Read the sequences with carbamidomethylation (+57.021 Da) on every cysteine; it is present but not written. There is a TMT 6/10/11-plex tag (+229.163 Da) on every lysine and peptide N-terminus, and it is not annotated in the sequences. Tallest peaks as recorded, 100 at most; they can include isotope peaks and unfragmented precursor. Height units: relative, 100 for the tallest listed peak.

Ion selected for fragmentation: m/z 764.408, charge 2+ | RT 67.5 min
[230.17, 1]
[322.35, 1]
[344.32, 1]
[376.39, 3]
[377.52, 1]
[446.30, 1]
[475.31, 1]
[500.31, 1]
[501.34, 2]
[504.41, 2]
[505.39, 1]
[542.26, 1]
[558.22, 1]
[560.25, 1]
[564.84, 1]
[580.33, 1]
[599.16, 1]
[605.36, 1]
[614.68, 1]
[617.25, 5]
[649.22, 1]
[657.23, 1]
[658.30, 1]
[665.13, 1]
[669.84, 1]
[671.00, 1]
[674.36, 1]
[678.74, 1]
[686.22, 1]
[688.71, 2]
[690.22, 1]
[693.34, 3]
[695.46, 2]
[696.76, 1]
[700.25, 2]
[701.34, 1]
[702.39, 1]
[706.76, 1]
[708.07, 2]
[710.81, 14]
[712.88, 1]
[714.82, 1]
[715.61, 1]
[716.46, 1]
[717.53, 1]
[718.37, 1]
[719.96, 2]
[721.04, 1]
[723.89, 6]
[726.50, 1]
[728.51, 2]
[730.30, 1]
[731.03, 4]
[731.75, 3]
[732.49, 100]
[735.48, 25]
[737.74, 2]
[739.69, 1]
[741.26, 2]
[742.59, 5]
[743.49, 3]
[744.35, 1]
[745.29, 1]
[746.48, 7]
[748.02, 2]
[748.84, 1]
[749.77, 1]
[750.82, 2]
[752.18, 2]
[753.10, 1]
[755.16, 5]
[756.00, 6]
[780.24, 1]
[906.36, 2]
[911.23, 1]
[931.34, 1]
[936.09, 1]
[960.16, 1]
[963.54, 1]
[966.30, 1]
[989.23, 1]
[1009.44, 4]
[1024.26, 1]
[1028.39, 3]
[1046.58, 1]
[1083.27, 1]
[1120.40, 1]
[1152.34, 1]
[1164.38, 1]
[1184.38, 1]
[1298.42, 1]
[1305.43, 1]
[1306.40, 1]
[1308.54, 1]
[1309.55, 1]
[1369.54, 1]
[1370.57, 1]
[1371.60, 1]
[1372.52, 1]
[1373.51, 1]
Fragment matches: 376.39 (y1 +K) | 617.25 (y3 +IQ) | 377.52 (y1 isotope)
Possible identities:
1. NMM[Oxidation]GTMIQK	low, 45%
2. NM[Oxidation]MGTMIQK	very low, 35%
3. NMMGTM[Oxidation]IQK	very low, 5%
Too few site-determining ions to place the modification firmly.
From protein: Nuclear factor NF-kappa-B p100 subunit (NFKB2, Q00653)
Protein positions: 145-153
Measured neutral mass: 1526.801 Da

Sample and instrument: Organism(s): Homo sapiens. The sample: run type: fraction series; material: hiPSC-derived pancreatic endocrine cells and adult pancreatic islets (mixed in TMT pool); extract: basic pH reversed-phase peptide fraction. Digestion was done with trypsin. Instrument = Orbitrap Fusion; fragmentation = CID. Expect fragment mass errors of up to 0.5 m/z.